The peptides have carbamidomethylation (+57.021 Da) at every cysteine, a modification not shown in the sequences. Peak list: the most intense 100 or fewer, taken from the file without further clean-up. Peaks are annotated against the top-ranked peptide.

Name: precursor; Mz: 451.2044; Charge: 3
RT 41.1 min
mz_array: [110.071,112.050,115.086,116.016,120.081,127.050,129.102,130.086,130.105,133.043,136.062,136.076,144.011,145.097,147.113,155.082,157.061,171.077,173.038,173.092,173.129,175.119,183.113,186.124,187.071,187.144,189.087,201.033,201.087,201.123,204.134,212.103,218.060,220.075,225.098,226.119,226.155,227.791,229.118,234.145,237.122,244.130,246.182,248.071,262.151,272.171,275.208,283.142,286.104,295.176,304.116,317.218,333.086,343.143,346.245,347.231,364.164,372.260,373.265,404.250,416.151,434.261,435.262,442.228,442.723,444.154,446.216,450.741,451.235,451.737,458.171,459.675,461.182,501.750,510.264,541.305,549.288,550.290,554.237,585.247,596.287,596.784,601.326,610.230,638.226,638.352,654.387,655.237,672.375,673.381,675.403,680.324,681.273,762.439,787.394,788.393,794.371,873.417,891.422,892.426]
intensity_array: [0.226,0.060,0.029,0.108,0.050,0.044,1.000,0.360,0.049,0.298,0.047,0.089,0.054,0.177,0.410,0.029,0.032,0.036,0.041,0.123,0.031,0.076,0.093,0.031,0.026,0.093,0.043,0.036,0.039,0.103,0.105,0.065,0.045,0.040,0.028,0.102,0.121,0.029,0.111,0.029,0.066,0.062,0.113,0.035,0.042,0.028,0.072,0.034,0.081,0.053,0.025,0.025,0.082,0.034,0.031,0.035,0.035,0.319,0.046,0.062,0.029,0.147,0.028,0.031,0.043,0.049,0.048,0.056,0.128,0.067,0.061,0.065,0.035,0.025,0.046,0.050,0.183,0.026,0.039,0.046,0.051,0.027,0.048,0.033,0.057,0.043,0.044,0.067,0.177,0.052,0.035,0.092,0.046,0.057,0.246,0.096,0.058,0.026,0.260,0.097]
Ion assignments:
- 147.113: y1 +K
- 246.182: y2 +V
- 347.231: y3 +T
- 434.261: y4 +S
- 549.288: y5 +D
- 680.324: y6 +M
- 794.371: y7 +N
- 891.422: y8 +P
- 446.216: y8(2+)
- 510.264: y9(2+) +K
- 596.287: y11(2+) +GD
- 218.060: b2 +CG
- 333.086: b3 +D
- 461.182: b4 +K
- 459.675: b8(2+)
- 129.102: y1-H2O
- 130.086: y1-NH3
- 873.417: y8-H2O
- 501.750: y9-NH3(2+)
- 444.154: b4-NH3
- 133.043: a1
- 286.104: DST-H2O internal
- 304.116: DST internal
- 343.143: PNM internal
- 458.171: PNMD internal
- 130.105: y1-H2O 13C
- 435.262: y4 13C
- 550.290: y5 13C
- 596.784: y11(2+) 13C
- 892.426: y8 13C
Best hit: CGDKPNMDSTVK
Match probability: 99%
Monoisotopic mass: 1350.5908 Da; Intensity explained: 45%; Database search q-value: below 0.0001; Protein: Elongator complex protein 1 (Elp1, Q7TT37); Location: 451-462; Taxon: Mus musculus; Neutral mass: 1350.591 Da; Residues the ladder does not order: none

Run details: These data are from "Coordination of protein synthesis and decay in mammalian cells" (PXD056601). Sampled organism(s): Mus musculus. Protease for the digest: trypsin. Spectra were recorded on Orbitrap Exploris 480 using HCD fragmentation.